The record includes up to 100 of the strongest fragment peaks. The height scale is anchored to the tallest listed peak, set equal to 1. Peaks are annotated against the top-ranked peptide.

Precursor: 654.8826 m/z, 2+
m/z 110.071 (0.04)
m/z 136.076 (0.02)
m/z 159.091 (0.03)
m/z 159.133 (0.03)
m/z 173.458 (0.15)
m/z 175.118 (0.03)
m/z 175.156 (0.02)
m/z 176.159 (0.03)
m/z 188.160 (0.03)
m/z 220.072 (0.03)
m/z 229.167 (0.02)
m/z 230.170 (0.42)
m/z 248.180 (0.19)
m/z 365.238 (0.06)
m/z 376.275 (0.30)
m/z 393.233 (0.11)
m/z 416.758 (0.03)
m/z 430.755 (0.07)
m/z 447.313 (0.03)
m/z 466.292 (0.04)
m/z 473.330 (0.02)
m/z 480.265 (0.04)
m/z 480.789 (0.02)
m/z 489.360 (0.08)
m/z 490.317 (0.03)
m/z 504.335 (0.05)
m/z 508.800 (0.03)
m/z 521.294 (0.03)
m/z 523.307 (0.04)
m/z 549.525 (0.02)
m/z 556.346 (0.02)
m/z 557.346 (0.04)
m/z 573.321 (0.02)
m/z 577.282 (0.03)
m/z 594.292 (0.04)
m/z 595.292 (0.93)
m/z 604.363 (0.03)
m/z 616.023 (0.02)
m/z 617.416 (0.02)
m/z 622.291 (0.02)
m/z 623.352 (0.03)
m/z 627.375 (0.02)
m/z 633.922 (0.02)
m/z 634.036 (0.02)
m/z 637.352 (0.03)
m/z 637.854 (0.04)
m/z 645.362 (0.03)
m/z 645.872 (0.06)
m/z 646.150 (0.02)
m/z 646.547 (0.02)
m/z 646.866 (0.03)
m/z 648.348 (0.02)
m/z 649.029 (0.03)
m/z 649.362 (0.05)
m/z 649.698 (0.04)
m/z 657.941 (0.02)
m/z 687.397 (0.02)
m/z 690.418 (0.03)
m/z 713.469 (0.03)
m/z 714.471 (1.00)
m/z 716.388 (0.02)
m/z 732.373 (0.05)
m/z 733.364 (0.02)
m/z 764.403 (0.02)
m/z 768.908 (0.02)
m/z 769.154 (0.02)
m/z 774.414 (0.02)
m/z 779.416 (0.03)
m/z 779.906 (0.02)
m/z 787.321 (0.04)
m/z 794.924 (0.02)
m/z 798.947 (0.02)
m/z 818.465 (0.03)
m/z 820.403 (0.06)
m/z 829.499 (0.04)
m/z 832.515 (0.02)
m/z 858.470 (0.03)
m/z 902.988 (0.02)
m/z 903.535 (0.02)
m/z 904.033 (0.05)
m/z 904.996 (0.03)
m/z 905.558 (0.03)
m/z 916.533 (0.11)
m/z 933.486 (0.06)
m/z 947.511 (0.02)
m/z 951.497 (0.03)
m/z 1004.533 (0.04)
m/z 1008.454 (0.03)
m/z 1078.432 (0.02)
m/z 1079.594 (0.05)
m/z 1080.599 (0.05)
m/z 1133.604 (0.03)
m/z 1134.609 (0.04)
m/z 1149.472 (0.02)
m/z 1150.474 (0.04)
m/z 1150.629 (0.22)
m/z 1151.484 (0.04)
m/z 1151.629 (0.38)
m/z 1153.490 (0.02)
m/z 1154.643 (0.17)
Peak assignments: y4 = 714.471; b3 = 595.292; intact tag = 230.170; y1 = 376.275; b1 = 393.233; y6 = 916.533; y2 = 489.360; b6 = 933.486; p-18^2 = 645.872; a1 = 365.238; b5 = 820.403; b2 = 480.265; y5 = 829.499; b3-18 = 577.282; y3 = 617.416; Imm-Y = 136.076
Peptide call: [TMT6plex]-YSDPQIK[TMT6plex] 0.99
Modifications: a TMT 6/10/11-plex tag on the N-terminus and a TMT 6/10/11-plex tag on K7
Mass error: +1.2 ppm
Cleavages seen: 6 of 6
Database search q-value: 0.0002
Neutral mass: 1307.751 Da
Order taken from the database: none

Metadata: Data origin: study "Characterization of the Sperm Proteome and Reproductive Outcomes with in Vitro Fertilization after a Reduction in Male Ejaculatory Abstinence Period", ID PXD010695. The sample was prepared from Homo sapiens. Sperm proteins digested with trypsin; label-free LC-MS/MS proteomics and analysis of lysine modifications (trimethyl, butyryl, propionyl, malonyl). Sample conditions: material: sperm from semen; clinical group: normal. Cleaved with trypsin. Spectra were acquired by HCD fragmentation; the instrument was Orbitrap Fusion.